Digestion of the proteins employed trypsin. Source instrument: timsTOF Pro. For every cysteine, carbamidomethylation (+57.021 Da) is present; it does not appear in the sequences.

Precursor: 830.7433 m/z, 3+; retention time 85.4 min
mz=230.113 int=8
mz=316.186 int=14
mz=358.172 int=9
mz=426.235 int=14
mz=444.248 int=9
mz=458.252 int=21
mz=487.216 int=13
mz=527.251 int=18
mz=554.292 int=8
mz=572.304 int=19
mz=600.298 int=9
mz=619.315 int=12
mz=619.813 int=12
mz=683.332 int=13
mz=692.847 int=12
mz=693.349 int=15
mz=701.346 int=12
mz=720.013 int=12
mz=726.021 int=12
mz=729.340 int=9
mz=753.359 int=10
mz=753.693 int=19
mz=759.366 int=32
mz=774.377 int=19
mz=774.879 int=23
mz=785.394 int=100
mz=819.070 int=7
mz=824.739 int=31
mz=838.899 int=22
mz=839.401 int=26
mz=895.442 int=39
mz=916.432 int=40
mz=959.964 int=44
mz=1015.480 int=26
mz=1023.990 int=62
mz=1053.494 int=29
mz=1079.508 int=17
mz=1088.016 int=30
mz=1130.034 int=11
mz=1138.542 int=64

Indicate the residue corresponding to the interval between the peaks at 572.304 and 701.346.
The difference is 129.042, which corresponds to glutamate (E), residue mass 129.043.

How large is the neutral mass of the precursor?
2489.208 Da, the result of (m/z minus 1.00728) times 3.

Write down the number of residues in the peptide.
A total of 20 residues.

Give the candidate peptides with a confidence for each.
TLTQQELEYFALHMPTEPWR
Estimated probability: 99%
Competing matches: none in contention

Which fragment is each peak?
ion	m/z
y3	458.25
y6	785.39
y7	916.43
y8	1053.49
y8++	527.25
y10++	619.32
y11++	692.85
y12++	774.38
y13++	838.90
y14++	895.44
y15++	959.96
y16++	1023.99
y17++	1088.02
y18++	1138.54
y18+++	759.37
b3	316.19
b4	444.25
b5	572.30
b6	701.35
y16-NH3++	1015.48
y17-NH3++	1079.51
y18-NH3++	1130.03
b4-H2O	426.24
b5-H2O	554.29
b6-H2O	683.33
p-H2O+++	824.74
TQ internal	230.11
TQQ internal	358.17
TQQE internal	487.22
y10++ M+1	619.81
y11++ M+1	693.35
y12++ M+1	774.88
y13++ M+1	839.40